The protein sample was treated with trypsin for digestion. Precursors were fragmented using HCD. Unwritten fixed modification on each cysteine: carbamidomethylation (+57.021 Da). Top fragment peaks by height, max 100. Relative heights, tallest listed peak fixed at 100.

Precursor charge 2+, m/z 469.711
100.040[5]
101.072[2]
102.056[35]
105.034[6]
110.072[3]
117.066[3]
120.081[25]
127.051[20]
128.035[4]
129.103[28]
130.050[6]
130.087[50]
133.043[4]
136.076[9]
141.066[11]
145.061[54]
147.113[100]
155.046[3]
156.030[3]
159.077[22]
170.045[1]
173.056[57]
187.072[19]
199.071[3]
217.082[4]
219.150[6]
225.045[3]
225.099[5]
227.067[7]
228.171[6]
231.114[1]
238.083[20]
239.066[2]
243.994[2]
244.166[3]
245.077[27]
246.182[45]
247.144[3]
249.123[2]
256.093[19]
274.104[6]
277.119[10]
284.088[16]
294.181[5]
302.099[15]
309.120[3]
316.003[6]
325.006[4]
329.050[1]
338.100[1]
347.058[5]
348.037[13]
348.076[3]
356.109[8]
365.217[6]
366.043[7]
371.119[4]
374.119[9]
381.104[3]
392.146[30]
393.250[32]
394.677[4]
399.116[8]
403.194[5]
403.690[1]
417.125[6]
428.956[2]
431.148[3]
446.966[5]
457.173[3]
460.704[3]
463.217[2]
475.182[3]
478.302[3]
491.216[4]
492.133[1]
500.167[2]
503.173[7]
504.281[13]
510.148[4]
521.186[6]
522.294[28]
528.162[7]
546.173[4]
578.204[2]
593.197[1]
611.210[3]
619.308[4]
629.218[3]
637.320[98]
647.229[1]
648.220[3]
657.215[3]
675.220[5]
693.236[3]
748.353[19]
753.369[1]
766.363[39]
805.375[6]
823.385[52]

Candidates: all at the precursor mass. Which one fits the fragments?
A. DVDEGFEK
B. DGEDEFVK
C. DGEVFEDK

Choice B, DGEDEFVK.

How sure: very strong
Annotated peaks: y1+ (147.113); y2+ (246.182); y3+ (393.250); y4+ (522.294); y5+ (637.320); y6+ (766.363); y7+ (823.385); b2+ (173.056); b3+ (302.099); b4+ (417.125); b5+ (546.173); b6+ (693.236); y1-H2O+ (129.103); y1-NH3+ (130.087); y2-H2O+ (228.171); y4-H2O+ (504.281); y5-H2O+ (619.308); y6-H2O+ (748.353); y7-H2O+ (805.375); y7-H2O++ (403.194); b2-H2O+ (155.046); b3-H2O+ (284.088); b4-H2O+ (399.116); b5-H2O+ (528.162); a2+ (145.061); a3+ (274.104); prec-H2O++ (460.704); int GE-CO (159.077); int GE (187.072); int ED-CO (217.082); int FV-CO (219.150); int ED-H2O (227.067); int ED (245.077); int FV (247.144); int EF-CO (249.123); int EF (277.119); int EDE-H2O (356.109); int EDE (374.119); int DEF (392.146); int DEFV (491.216); int EDEF (521.186); immonium E (102.056); immonium F (120.081)